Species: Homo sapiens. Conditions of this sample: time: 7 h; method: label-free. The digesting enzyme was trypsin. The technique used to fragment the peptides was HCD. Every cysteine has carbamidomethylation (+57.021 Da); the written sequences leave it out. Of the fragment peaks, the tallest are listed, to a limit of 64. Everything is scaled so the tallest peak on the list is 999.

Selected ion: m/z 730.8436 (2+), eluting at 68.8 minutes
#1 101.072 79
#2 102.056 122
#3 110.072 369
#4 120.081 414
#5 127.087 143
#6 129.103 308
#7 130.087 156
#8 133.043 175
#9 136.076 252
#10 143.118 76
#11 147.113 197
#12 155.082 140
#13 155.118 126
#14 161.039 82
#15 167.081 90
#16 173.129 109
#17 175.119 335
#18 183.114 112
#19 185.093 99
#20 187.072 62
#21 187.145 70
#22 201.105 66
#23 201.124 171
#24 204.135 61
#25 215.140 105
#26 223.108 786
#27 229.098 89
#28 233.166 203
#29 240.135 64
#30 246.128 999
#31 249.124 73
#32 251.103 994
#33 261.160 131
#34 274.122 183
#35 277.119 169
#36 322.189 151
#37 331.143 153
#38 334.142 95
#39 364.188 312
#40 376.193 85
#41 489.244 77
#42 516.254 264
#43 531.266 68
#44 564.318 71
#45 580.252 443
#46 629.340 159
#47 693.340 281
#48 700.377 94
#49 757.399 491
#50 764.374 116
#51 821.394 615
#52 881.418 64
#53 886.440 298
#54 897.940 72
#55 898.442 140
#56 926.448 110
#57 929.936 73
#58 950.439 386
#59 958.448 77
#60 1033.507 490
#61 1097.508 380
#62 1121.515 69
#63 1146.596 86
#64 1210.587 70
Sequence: SYIFEGALGM(ox)SNR, probability 99%
Calculated monoisotopic mass: 1459.6766 Da | Explained intensity: 61% | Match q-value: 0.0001 | Protein match: Vacuolar ATPase assembly integral membrane protein VMA21 (VMA21, Q3ZAQ7) | Residues: 50-62 | Organism: Homo sapiens | Observed mass: 1459.673 Da
Annotated peaks:
175.119  y1
376.193  y3
580.252  y5
693.340  y6
764.374  y7
821.394  y8
950.439  y9
1097.508  y10
1210.587  y11
251.103  b2
364.188  b3
516.254  y5-CH4SO
629.340  y6-CH4SO
700.377  y7-CH4SO
757.399  y8-CH4SO
886.440  y9-CH4SO
1033.507  y10-CH4SO
1146.596  y11-CH4SO
223.108  a2
187.072  internal EG
233.166  internal IF-CO
249.124  internal FE-CO
261.160  internal IF
277.119  internal FE
334.142  internal FEG
102.056  immonium E
120.081  immonium F
136.076  immonium Y